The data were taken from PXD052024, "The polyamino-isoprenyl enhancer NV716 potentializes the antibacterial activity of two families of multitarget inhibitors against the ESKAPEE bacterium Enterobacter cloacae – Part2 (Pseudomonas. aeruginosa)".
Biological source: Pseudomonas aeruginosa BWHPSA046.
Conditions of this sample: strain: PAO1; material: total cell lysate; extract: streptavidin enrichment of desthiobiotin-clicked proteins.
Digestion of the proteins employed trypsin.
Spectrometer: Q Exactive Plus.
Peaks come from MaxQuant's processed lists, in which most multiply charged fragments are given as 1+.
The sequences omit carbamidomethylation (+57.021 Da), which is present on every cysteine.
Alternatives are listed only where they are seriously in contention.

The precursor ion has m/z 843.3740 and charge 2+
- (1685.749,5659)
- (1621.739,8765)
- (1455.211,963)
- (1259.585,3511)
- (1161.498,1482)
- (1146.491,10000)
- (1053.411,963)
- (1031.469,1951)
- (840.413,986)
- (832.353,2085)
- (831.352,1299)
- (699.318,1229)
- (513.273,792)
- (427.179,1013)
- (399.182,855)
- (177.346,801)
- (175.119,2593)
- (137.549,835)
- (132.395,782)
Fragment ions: y(1) +R (175.119), y(6) (831.352), y(8) +TV (1031.469), y(9) +D (1146.491), y(10) +L (1259.585), b(4) (427.179), a(4) (399.182), precursor (1685.749)
Proposed sequence: AAM(ox)HLDTVFSFCDR - 65%; alternatively SAMHLDTVFSFCDR - 20%
More than one sequence is compatible with the scan.
Observed mass: 1684.733 Da